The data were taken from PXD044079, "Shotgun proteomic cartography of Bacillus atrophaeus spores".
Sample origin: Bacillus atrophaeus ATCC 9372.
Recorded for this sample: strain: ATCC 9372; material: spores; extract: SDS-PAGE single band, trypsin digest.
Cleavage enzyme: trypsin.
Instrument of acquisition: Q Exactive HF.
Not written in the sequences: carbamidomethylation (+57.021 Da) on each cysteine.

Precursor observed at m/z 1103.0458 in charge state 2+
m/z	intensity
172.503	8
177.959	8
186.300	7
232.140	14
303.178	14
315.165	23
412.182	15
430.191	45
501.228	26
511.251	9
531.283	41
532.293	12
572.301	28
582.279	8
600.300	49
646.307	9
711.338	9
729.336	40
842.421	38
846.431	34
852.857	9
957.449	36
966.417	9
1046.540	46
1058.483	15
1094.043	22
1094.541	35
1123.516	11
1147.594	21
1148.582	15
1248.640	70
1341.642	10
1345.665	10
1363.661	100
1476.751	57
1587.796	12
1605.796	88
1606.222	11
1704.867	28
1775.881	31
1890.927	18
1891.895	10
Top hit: KADDAVEIDTTSLSIDEVAGR
Est. probability: 99%
Modified residues: none
Molecular formula: C91H153N25O38
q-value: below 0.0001
Protein's organism: Bacillus atrophaeus
Measured neutral mass: 2204.077 Da
Interpreted peaks:
y2 232.140
y3 303.178
b3 315.165
b4-H2O 412.182
b4 430.191
b5 501.228
y5 531.283
a6 572.301
b6-H2O 582.279
b6 600.300
y6 646.307
b7-H2O 711.338
b7 729.336
b8 842.421
y8 846.431
b9 957.449
y10 1046.540
b10 1058.483
parent-H2O²⁺ 1094.043
parent-NH3²⁺ 1094.541
y11 1147.594
y12 1248.640
b13-H2O 1341.642
y13-H2O 1345.665
y13 1363.661
y14 1476.751
y15-H2O 1587.796
y15 1605.796
y16 1704.867
y17 1775.881
y18 1890.927